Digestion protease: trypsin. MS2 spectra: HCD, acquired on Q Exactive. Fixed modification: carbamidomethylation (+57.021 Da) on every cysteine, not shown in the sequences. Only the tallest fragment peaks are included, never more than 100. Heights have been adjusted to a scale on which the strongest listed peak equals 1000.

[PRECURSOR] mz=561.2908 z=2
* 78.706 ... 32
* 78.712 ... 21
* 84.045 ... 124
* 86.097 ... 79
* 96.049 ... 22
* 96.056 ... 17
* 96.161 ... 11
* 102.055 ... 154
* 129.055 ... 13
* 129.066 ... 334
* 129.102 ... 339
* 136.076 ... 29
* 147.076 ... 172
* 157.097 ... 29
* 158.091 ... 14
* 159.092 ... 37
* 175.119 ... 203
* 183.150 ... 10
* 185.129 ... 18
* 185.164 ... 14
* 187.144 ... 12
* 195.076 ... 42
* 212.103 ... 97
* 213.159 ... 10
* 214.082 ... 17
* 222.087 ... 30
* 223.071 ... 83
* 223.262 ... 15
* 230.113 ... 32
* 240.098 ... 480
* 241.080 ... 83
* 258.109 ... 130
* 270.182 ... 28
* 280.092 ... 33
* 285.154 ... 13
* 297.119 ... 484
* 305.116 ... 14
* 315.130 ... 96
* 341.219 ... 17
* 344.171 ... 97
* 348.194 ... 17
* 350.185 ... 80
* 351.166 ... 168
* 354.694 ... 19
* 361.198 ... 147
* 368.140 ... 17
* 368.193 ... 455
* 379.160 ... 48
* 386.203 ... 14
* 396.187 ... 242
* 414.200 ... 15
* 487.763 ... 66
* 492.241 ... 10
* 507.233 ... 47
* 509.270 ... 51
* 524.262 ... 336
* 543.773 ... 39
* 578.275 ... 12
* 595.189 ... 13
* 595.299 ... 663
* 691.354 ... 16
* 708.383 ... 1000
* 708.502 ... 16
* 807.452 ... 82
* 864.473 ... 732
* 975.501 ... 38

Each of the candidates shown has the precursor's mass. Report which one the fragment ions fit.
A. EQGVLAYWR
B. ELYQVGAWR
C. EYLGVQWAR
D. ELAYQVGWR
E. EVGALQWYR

A
How many b and y ions does each candidate match? 11 for A, 2 for B, 1 for C, 2 for D and 2 for E.

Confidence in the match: firm
Explained peaks: 175.119 y1, 361.198 y2, 524.262 y3, 595.299 y4, 708.383 y5, 354.694 y5^2+, 807.452 y6, 864.473 y7, 258.109 b2, 315.130 b3, 414.200 b4, 158.091 y1-NH3, 344.171 y2-NH3, 507.233 y3-NH3, 578.275 y4-NH3, 691.354 y5-NH3, 975.501 y8-NH3, 240.098 b2-H2O, 241.080 b2-NH3, 297.119 b3-H2O, 396.187 b4-H2O, 509.270 b5-H2O, 102.055 a1, 230.113 a2, 386.203 a4, 129.102 internal-GV-CO, 157.097 internal-GV, 185.129 internal-LA, 185.164 internal-VL-CO, 213.159 internal-VL, 270.182 internal-GVL, 285.154 internal-QGV, 341.219 internal-GVLA, 348.194 internal-LAY, 84.045 E-H2O immonium, 86.097 L/I immonium, 136.076 Y immonium, 159.092 W immonium